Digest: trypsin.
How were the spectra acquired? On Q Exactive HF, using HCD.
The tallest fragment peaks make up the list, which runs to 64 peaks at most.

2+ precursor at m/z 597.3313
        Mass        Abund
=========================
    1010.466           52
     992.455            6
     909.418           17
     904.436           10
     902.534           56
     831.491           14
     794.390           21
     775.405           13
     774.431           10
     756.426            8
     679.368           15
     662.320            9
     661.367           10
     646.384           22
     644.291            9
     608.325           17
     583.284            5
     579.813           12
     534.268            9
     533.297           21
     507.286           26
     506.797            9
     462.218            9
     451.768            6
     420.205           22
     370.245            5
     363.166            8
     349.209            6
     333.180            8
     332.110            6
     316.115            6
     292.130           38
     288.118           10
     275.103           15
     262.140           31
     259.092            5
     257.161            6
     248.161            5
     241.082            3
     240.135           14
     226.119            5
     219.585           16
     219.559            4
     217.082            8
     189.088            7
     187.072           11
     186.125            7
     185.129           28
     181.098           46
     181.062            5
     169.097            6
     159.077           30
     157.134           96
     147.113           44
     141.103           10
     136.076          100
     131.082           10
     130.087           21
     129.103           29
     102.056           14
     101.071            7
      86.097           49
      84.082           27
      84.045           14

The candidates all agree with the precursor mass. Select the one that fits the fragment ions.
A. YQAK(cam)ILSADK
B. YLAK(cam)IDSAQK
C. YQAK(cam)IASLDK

A; YQAK(cam)ILSADK.

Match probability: 90%
Fragment annotation: 84.045 (Imm-Q-NH3), 84.082 (Imm-K-NH3), 86.097 (Imm-L/I), 101.071 (Imm-Q), 129.103 (y1-H2O+), 130.087 (y1-NH3+), 131.082 (internal-SA-CO), 136.076 (Imm-Y), 147.113 (y1+), 159.077 (internal-SA), 187.072 (internal-AD), 257.161 (internal-AK(cam)), 262.140 (y2+), 275.103 (b2-NH3+), 292.130 (b2+), 333.180 (y3+), 363.166 (b3+), 370.245 (internal-AK(cam)I), 420.205 (y4+), 451.768 (y8++), 506.797 (y9-H2O++), 507.286 (y9-NH3++), 533.297 (y5+), 646.384 (y6+), 661.367 (b5+), 831.491 (y7+), 902.534 (y8+)